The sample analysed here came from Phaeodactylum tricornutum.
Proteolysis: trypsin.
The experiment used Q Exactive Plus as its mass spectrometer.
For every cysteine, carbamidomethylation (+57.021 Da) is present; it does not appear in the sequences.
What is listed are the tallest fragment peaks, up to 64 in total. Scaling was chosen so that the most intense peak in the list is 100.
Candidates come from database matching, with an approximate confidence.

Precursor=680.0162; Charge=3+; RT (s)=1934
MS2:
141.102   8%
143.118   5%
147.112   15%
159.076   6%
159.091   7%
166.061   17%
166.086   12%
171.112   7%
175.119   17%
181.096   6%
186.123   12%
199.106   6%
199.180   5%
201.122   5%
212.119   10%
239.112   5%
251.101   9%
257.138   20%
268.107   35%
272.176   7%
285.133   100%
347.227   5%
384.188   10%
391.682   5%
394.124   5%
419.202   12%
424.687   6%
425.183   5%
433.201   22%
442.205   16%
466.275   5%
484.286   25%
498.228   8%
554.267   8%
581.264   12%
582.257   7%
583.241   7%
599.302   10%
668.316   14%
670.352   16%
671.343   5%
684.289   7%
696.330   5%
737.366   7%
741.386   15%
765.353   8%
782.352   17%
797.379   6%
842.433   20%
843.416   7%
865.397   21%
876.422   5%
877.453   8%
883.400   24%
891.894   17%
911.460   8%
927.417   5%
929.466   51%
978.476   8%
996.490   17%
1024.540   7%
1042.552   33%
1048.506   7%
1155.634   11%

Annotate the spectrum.
147.112 → y1
171.112 → int(PT-CO)
181.096 → int(PT-H2O)
199.106 → int(PT)
201.122 → int(LS)
239.112 → int(HT)
257.138 → a2
285.133 → b2
347.227 → y3
384.188 → int(PTAN)
391.682 → b7^2+
433.201 → b8-H2O^2+
442.205 → b8^2+
466.275 → y4-H2O
484.286 → y4
498.228 → int(PTANN)
554.267 → b5
668.316 → b6
670.352 → y6
741.386 → y7
782.352 → b7
842.433 → y8
865.397 → b8-H2O
877.453 → y17^2+
883.400 → b8
911.460 → y9-H2O
929.466 → y9
978.476 → b9-H2O
996.490 → b9
1024.540 → y10-H2O
1042.552 → y10
1155.634 → y11

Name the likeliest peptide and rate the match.
FHPTANNTLLSTAADHTVK (0.99)